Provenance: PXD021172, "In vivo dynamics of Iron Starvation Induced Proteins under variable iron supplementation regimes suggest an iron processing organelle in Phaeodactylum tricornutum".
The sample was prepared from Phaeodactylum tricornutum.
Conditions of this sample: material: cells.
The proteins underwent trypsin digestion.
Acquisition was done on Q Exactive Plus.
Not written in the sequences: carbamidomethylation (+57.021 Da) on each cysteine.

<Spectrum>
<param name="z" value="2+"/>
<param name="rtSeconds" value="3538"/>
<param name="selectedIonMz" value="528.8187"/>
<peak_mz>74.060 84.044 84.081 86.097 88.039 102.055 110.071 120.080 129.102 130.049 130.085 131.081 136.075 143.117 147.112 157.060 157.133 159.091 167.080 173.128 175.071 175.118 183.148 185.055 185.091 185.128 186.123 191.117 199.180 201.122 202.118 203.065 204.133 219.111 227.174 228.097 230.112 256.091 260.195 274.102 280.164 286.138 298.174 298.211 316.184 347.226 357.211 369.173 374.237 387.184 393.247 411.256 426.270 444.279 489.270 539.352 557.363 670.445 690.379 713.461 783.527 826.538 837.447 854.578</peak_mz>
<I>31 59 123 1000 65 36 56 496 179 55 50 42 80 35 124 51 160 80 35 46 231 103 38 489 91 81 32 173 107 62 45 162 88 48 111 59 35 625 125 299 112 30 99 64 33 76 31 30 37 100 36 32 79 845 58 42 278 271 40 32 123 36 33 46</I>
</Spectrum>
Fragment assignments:
- imm(L/I), 86.097
- y4, 444.279
- b3-H2O, 256.091
- b2-H2O, 185.055
- b3, 274.102
- y5, 557.363
- y6, 670.445
- a2, 175.071
- y1-H2O, 129.102
- b2, 203.065
- AL-CO internal, 157.133
- y2, 260.195
- y1, 147.112
- imm(K-NH3), 84.081
- y7, 783.527
- LPS-H2O internal, 280.164
- LL internal, 227.174
- LL-CO internal, 199.180
- b4, 387.184
- LPS internal, 298.174
- PS internal, 185.091
- AL internal, 185.128
- y4-H2O, 426.270
- y3, 347.226
- a1, 88.039
- ALL internal, 298.211
- SL internal, 201.122
- y1-NH3, 130.085
- SL-CO internal, 173.128
- y5-H2O, 539.352
- PS-H2O internal, 167.080
- LLPS internal, 411.256
- b4-H2O, 369.173
Interpretation: DSALLLPSLK - confident
Mods: none
Formula: C48H85N11O15
Calculated monoisotopic mass: 1055.6227 Da
Error: +0.2 ppm
Share of listed intensity explained: 75%
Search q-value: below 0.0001
Protein: eIF3a PCI domain-containing protein (PTTT1_LOCUS14260, A0A8J9S606)
Residues: 152-161
Neutral mass: 1055.623 Da